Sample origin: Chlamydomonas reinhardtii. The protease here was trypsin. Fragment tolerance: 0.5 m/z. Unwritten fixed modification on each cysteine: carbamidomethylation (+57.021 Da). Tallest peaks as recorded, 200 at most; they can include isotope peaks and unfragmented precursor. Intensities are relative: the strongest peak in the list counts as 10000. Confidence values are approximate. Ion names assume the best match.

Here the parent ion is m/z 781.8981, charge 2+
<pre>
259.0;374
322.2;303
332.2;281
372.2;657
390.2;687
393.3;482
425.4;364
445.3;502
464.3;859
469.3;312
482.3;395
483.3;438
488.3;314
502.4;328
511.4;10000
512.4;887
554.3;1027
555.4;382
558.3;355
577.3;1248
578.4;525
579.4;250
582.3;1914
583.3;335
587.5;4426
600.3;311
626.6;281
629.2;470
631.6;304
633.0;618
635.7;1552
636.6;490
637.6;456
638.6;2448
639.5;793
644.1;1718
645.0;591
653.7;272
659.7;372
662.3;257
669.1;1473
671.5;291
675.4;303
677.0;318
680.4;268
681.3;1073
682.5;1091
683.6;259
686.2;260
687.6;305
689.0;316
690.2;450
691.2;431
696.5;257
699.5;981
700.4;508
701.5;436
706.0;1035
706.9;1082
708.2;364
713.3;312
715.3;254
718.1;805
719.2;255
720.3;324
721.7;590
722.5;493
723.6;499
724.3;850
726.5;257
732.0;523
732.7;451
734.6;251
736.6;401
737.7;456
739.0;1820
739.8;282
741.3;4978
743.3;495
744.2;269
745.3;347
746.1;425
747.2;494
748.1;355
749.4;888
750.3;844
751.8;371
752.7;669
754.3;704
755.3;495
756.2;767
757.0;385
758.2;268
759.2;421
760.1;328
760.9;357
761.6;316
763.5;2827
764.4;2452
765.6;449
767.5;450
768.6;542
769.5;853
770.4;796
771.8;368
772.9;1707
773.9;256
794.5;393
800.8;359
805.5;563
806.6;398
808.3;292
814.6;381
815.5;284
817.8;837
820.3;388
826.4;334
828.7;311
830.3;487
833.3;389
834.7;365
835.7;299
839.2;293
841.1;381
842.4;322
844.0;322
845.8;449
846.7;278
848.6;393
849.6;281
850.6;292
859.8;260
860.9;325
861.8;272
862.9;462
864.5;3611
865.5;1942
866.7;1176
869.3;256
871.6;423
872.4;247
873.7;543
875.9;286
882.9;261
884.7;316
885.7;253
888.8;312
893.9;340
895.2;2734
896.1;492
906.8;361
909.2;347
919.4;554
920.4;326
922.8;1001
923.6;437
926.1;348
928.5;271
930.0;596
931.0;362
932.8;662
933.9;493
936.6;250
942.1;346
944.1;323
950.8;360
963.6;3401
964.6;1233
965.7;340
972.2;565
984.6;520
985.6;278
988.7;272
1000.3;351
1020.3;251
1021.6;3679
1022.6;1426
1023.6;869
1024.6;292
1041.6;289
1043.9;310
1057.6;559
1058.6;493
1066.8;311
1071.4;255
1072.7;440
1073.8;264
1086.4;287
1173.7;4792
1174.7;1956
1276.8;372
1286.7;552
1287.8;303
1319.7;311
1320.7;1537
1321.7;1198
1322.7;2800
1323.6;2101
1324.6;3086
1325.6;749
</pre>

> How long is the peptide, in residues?
13 residues long.

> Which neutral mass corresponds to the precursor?
The calculation (m/z − 1.00728) × 2 returns 1561.782 Da.

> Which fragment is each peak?
390.2 -> b3, 469.3 -> b4-H2O, 488.3 -> y4, 582.3 -> b5-H2O, 583.3 -> b5-H2O 13C, 587.5 -> y10^2, 600.3 -> b5, 644.1 -> y11^2, 681.3 -> b6-H2O, 699.5 -> b6, 700.4 -> b6 13C, 749.4 -> y6, 772.9 -> p-H2O^2, 814.6 -> b7, 864.5 -> y7, 865.5 -> y7 13C, 928.5 -> b8, 963.6 -> y8, 964.6 -> y8 13C, 1057.6 -> b9-H2O, 1173.7 -> y10, 1174.7 -> y10 13C

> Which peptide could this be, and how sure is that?
* EM(ox)LPIVDNFELAR (99%)

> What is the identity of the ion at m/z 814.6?
The peak at m/z 814.6 is the ion b7, which here means the first 7 residues (EMLPIVD), charge 1+.

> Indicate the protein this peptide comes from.
GrpE protein homolog (CGE1, Q945T1), residues 149 to 161.